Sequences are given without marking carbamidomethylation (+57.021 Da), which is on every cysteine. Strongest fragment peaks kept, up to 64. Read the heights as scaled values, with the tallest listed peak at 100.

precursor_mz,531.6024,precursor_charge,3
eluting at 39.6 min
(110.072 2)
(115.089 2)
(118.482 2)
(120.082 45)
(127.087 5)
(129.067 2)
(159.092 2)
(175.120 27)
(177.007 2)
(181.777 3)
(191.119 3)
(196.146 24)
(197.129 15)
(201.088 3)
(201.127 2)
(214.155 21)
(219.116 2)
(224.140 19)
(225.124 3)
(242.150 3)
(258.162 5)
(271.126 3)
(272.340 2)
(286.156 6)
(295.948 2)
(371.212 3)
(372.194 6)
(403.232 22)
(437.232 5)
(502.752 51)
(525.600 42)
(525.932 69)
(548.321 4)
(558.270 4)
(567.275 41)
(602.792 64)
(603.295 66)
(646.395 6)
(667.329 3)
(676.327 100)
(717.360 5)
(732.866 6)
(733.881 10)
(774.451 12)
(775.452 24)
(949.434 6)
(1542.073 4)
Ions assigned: 120.082: imm F, 175.120: y1, 201.088: internal AE, 214.155: a2, 224.140: b2-H2O, 225.124: b2-NH3, 242.150: b2, 371.212: b3-H2O, 372.194: b3-NH3, 403.232: y3, 437.232: y7++, 502.752: y8++, 525.600: precursor-H2O+++, 525.932: precursor-NH3+++, 558.270: y9-H2O++, 567.275: y9++, 602.792: y10++, 603.295: y10++ isotope, 667.329: y11-H2O++, 676.327: y11++, 717.360: y6, 732.866: y12++
Peptide call: QLFAEMRAQDLDR (prob. 0.99)
PTMs: none
Monoisotopic mass: 1591.7777 Da
Mass error: +4.8 ppm
Explained intensity: 80%
Measured neutral mass: 1591.785 Da
Order not shown by the fragments: A8-D10, L11-D12

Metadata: The sample was prepared from Homo sapiens. Cleavage enzyme: trypsin. Fragmented using HCD.